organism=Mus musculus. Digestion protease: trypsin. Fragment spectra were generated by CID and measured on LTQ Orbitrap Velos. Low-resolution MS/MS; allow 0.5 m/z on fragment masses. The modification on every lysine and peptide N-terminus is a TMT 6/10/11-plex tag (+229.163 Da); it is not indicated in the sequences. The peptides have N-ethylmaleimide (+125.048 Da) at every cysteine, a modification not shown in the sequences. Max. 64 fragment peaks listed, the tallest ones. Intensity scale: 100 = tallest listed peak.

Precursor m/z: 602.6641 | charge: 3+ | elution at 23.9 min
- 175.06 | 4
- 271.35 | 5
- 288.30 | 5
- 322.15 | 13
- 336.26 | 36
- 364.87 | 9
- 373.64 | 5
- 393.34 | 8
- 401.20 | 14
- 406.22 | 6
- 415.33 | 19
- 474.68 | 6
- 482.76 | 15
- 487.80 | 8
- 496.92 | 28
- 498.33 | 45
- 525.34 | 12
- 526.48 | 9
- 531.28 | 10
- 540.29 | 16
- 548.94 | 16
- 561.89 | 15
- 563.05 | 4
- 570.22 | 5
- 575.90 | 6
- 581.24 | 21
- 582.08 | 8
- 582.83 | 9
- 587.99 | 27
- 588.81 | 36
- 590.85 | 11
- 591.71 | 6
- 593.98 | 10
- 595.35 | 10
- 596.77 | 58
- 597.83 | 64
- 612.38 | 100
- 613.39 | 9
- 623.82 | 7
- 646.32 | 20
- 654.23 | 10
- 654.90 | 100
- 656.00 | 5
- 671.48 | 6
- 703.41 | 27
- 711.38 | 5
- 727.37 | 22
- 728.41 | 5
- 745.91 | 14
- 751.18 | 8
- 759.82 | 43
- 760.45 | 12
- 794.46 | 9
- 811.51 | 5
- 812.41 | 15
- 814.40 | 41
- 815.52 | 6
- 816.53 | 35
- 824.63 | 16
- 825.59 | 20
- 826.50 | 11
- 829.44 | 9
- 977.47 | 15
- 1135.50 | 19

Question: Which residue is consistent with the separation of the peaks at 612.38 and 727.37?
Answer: The spacing comes out at 114.99. That corresponds to aspartate (D), residue mass 115.03.

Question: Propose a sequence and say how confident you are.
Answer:
1. RGVEGTYSDNPIIR, probability 99%

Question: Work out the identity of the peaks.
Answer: y5 (612.38); b10²⁺ (654.90); b9²⁺ (597.83); prec-H2O³⁺ (596.77); y4 (498.33); b12²⁺ (759.82); y7 (814.40); b9-H2O²⁺ (588.81); b4²⁺ (336.26); b13²⁺ (816.53); b7²⁺ (496.92); b11²⁺ (703.41); y6 (727.37); y10 (1135.50); b6²⁺ or a2 (415.33); y8 (977.47); b6-NH3 (812.41); y3 (401.20); b3-NH3 (525.34); y5-NH3 (595.35); y5 iso1 (613.39); b6 (829.44); b5²⁺ (364.87); b7-H2O²⁺ (487.80); y11-H2O²⁺ (623.82); y7 iso1 (815.52); b4 (671.48); b5 (728.41); y2 (288.30); b6-H2O (811.51); y1 (175.06)

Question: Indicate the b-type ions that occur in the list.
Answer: b4, b5, b6, b7, b9, b10, b11, b12 and b13.